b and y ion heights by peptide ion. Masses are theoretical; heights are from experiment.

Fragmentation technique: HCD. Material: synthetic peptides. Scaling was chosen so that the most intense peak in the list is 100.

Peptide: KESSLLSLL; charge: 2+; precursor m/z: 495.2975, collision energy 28
132.10 (rel. 71) y1
245.19 (rel. 32) y2
332.22 (rel. 10) y3
373.21 (rel. 12) b7(2+)
432.21 (rel. 3) b4
545.29 (rel. 18) b5
658.38 (rel. 45) b6
745.41 (rel. 100) b7
858.49 (rel. 86) b8

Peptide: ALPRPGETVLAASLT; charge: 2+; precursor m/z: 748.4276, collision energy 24
120.07 (rel. 1) y1
185.13 (rel. 8) b2
233.15 (rel. 21) y2
320.18 (rel. 10) y3
391.22 (rel. 8) y4
438.28 (rel. 10) b4
461.26 (rel. 19) b9(2+)
462.26 (rel. 7) y5
517.80 (rel. 56) b10(2+)
553.32 (rel. 100) b11(2+)
575.34 (rel. 6) y6
588.84 (rel. 64) b12(2+)
632.36 (rel. 56) b13(2+)
656.37 (rel. 22) y13(2+)
688.90 (rel. 10) b14(2+)
721.40 (rel. 4) b7
822.45 (rel. 3) b8
921.52 (rel. 25) b9
1034.60 (rel. 22) b10
1058.57 (rel. 1) y11
1105.64 (rel. 19) b11
1176.67 (rel. 24) b12
1263.71 (rel. 17) b13
1311.73 (rel. 3) y13

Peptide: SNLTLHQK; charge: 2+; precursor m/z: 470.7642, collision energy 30
147.11 (rel. 34) y1
202.08 (rel. 100) b2
275.17 (rel. 48) y2
315.17 (rel. 11) b3
370.23 (rel. 11) y6(2+)
412.23 (rel. 42) y3
416.21 (rel. 5) b4
427.25 (rel. 11) y7(2+)
525.31 (rel. 73) y4
626.36 (rel. 94) y5
666.36 (rel. 4) b6
739.45 (rel. 91) y6
794.42 (rel. 3) b7

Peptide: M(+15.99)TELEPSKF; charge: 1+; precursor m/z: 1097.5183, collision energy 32
249.09 (rel. 21) b2
294.18 (rel. 16) y2
378.13 (rel. 22) b3
381.21 (rel. 9) y3
478.27 (rel. 100) y4
491.22 (rel. 14) b4
607.31 (rel. 10) y5
620.26 (rel. 10) b5
720.39 (rel. 7) y6
849.44 (rel. 3) y7
950.48 (rel. 3) y8

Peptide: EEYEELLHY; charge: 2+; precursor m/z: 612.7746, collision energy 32
182.08 (rel. 6) y1
259.09 (rel. 30) b2
319.14 (rel. 100) y2
422.16 (rel. 14) b3
432.22 (rel. 24) y3
483.73 (rel. 2) y7(2+)
545.31 (rel. 21) y4
551.20 (rel. 1) b4
674.35 (rel. 38) y5
803.39 (rel. 35) y6
966.46 (rel. 24) y7
1095.50 (rel. 2) y8

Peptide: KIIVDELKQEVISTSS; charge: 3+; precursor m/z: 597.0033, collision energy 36
106.05 (rel. 68) y1
193.08 (rel. 100) y2
242.19 (rel. 22) b2
294.13 (rel. 10) y3
355.27 (rel. 27) b3
381.16 (rel. 8) y4
454.34 (rel. 21) b4
494.25 (rel. 2) y5
534.33 (rel. 5) b9(2+)
569.37 (rel. 14) b5
598.85 (rel. 38) b10(2+)
648.38 (rel. 41) b11(2+)
698.41 (rel. 11) b6
704.92 (rel. 8) b12(2+)
748.44 (rel. 3) b13(2+)
811.49 (rel. 19) b7
939.59 (rel. 5) b8
1067.65 (rel. 2) b9